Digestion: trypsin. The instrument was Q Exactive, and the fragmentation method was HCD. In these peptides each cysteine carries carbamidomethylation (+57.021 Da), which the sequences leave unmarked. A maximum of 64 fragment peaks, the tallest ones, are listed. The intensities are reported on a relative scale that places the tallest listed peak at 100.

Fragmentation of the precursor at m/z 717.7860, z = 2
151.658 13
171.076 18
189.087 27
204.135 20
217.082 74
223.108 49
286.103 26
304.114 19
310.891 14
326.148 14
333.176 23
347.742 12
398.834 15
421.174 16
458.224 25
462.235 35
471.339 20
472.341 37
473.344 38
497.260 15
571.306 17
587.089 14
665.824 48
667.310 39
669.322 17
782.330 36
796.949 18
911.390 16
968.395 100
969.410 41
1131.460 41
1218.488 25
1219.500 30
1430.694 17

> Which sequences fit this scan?
TDSYGEDGNYEGK [very strong]

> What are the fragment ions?
968.395 y9 | 217.082 b2 | 1131.460 y10 | 667.310 y6 | 782.330 y7 | 1219.500 y11 iso1 | 189.087 a2 | 286.103 b3-H2O | 1218.488 y11 | 333.176 y3 | 204.135 y2 | 304.114 b3

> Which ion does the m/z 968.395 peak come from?
The ion y9 gives the peak at m/z 968.395; it corresponds to the last 9 residues (GEDGNYEGK), charge 1+.

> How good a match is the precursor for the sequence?
m/z calculated: 717.7864. Resulting error: -0.6 ppm.